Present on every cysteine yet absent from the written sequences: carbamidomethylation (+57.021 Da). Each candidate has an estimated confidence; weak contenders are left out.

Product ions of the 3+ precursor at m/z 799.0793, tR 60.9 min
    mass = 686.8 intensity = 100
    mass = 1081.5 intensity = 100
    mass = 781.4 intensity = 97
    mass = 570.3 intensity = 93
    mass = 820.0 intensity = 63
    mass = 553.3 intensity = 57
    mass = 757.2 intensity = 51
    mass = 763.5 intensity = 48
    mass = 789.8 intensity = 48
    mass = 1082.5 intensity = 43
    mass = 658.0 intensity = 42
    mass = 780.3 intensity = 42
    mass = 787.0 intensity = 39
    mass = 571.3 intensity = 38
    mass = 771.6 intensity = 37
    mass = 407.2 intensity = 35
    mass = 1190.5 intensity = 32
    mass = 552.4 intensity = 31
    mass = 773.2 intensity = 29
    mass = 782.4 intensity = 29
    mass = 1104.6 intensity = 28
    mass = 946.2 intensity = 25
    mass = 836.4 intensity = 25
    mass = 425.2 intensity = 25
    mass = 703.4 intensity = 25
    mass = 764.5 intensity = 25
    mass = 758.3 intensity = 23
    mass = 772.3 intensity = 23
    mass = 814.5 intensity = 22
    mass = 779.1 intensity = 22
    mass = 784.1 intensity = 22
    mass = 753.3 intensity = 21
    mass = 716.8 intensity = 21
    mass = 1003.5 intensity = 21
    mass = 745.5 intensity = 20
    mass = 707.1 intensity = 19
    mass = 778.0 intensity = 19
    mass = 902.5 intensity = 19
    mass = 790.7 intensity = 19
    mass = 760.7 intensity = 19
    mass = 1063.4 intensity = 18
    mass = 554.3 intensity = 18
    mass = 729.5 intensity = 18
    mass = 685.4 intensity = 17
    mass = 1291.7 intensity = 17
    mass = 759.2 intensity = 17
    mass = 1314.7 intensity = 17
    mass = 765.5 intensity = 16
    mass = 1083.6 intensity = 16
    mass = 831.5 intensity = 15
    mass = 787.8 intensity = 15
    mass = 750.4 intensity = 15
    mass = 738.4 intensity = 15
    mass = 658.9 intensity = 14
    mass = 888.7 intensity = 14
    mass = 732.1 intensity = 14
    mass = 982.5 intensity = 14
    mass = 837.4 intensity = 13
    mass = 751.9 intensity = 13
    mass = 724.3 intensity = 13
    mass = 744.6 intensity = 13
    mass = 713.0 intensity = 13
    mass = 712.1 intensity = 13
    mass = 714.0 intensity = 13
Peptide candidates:
#1 [Gln->pyro-Glu]-QFFVDHPGAVPITTAQGEELKK - 99%
Mods: cyclisation to pyroglutamate on the N-terminus; Precursor mass error: -2.5 ppm; Explained intensity: 36%; Cleavages seen: 11 of 21; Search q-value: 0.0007; Residues whose order the peaks leave open: Q1-V4, G8-A9, P11-I12, G17-K22
Peaks accounted for:
    mass = 686.8 intensity = 100 ion = none
    mass = 1081.5 intensity = 100 ion = b10
    mass = 781.4 intensity = 97 ion = none
    mass = 570.3 intensity = 93 ion = none
    mass = 820.0 intensity = 63 ion = y16++
    mass = 553.3 intensity = 57 ion = none
    mass = 757.2 intensity = 51 ion = b6
    mass = 763.5 intensity = 48 ion = none
    mass = 789.8 intensity = 48 ion = none
    mass = 1082.5 intensity = 43 ion = b10 isotope
    mass = 658.0 intensity = 42 ion = y12++
    mass = 780.3 intensity = 42 ion = none
    mass = 787.0 intensity = 39 ion = none
    mass = 571.3 intensity = 38 ion = none
    mass = 771.6 intensity = 37 ion = y15++
    mass = 407.2 intensity = 35 ion = none
    mass = 1190.5 intensity = 32 ion = none
    mass = 552.4 intensity = 31 ion = none
    mass = 773.2 intensity = 29 ion = none
    mass = 782.4 intensity = 29 ion = none
    mass = 1104.6 intensity = 28 ion = y10
    mass = 946.2 intensity = 25 ion = y18++
    mass = 836.4 intensity = 25 ion = b7-H2O
    mass = 425.2 intensity = 25 ion = none
    mass = 703.4 intensity = 25 ion = y6
    mass = 764.5 intensity = 25 ion = none
    mass = 758.3 intensity = 23 ion = b6 isotope
    mass = 772.3 intensity = 23 ion = none
    mass = 814.5 intensity = 22 ion = y7-NH3
    mass = 779.1 intensity = 22 ion = none
    mass = 784.1 intensity = 22 ion = none
    mass = 753.3 intensity = 21 ion = none
    mass = 716.8 intensity = 21 ion = none
    mass = 1003.5 intensity = 21 ion = y9
    mass = 745.5 intensity = 20 ion = none
    mass = 707.1 intensity = 19 ion = none
    mass = 778.0 intensity = 19 ion = none
    mass = 902.5 intensity = 19 ion = y8
    mass = 790.7 intensity = 19 ion = none
    mass = 760.7 intensity = 19 ion = none
    mass = 1063.4 intensity = 18 ion = b10-H2O
    mass = 554.3 intensity = 18 ion = none
    mass = 729.5 intensity = 18 ion = none
    mass = 685.4 intensity = 17 ion = y6-H2O
    mass = 1291.7 intensity = 17 ion = b12
    mass = 759.2 intensity = 17 ion = none
    mass = 1314.7 intensity = 17 ion = y12
    mass = 765.5 intensity = 16 ion = none
    mass = 1083.6 intensity = 16 ion = none
    mass = 831.5 intensity = 15 ion = y7
    mass = 787.8 intensity = 15 ion = none
    mass = 750.4 intensity = 15 ion = none
    mass = 738.4 intensity = 15 ion = b14-H2O++
    mass = 658.9 intensity = 14 ion = none
    mass = 888.7 intensity = 14 ion = y17++
    mass = 732.1 intensity = 14 ion = none
    mass = 982.5 intensity = 14 ion = b9
    mass = 837.4 intensity = 13 ion = b7-H2O isotope
    mass = 751.9 intensity = 13 ion = none
    mass = 724.3 intensity = 13 ion = none
    mass = 744.6 intensity = 13 ion = none
    mass = 713.0 intensity = 13 ion = none
    mass = 712.1 intensity = 13 ion = none
    mass = 714.0 intensity = 13 ion = none

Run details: Protease used: trypsin. Fragmented by CID. Low-resolution MS/MS; allow 0.5 m/z on fragment masses.